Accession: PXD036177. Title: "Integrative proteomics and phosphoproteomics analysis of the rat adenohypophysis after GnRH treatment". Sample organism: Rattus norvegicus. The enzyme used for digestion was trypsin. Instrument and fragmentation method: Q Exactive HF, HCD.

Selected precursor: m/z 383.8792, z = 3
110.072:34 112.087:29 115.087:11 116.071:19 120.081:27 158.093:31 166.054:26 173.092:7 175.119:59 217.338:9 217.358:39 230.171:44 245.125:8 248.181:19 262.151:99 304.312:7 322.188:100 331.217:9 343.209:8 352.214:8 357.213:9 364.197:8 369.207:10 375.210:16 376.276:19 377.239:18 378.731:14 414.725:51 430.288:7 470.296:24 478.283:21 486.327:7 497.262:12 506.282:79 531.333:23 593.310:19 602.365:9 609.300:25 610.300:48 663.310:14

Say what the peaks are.
y1 +R	175.119
y2 +F	322.188
y5 +PED	663.310
b1 +[+229.1629]-T	331.217
b4^2 +RPE	357.213
b5^2 +D	414.725
y1-NH3	158.093
b2-NH3	470.296
Imm-R-NH3	112.087
Imm-F	120.081
cleaved tag	230.171

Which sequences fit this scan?
[+229.1629]-TRPEDFR - secure, 98%

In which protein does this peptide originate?
Insulin receptor (Insr, P15127), residues 67 to 73.

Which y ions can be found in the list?
y1, y2 and y5.

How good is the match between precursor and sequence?
Calculation gives m/z 383.8786, hence an error of +1.4 ppm.

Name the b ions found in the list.
b1, b4 and b5.